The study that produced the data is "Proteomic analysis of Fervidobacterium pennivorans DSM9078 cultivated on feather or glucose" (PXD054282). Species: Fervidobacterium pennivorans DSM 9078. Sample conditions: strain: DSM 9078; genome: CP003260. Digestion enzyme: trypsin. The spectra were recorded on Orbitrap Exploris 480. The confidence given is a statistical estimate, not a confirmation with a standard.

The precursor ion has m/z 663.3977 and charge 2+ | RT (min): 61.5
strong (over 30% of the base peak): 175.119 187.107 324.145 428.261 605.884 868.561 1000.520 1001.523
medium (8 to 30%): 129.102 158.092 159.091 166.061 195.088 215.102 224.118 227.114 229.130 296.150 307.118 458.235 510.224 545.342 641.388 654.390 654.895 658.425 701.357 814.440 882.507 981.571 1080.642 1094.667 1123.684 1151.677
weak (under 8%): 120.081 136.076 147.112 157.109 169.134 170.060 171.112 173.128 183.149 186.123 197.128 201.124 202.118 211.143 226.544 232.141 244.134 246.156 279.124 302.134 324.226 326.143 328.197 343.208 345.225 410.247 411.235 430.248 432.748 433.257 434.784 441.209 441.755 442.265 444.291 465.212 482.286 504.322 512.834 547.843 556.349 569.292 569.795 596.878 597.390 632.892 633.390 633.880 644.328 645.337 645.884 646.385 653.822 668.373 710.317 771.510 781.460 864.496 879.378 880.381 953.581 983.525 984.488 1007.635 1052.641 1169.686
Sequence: DVSRPIITVVAR (confidence 50%) / DVSRPLITVVAR (confidence 50%)
Leucine and isoleucine cannot be told apart here.
Neutral mass: 1324.781 Da
Peak identities, assuming the first:
* 175.119 = y1
* 246.156 = y2
* 345.225 = y3
* 444.291 = y4
* 545.342 = y5
* 658.425 = y6
* 771.510 = y7
* 868.561 = y8
* 434.784 = y8^2
* 512.834 = y9^2
* 556.349 = y10^2
* 605.884 = y11^2
* 215.102 = b2
* 302.134 = b3
* 458.235 = b4
* 668.373 = b6
* 781.460 = b7
* 882.507 = b8
* 441.755 = b8^2
* 981.571 = b9
* 1080.642 = b10
* 1151.677 = b11
* 157.109 = y1-H2O
* 158.092 = y1-NH3
* 229.130 = y2-NH3
* 328.197 = y3-NH3
* 1007.635 = y9-NH3
* 504.322 = y9-NH3^2
* 1094.667 = y10-NH3
* 547.843 = y10-NH3^2
* 596.878 = y11-H2O^2
* 441.209 = b4-NH3
* 864.496 = b8-H2O
* 432.748 = b8-H2O^2
* 482.286 = b9-H2O^2
* 187.107 = a2
* 953.581 = a9
* 1052.641 = a10
* 1123.684 = a11
* 654.390 = prec-H2O^2
* 171.112 = int. VA
* 173.128 = int. TV-CO
* 183.149 = int. PI-CO
* 201.124 = int. TV
* 211.143 = int. PI
* 324.226 = int. PII
* 343.208 = int. VSR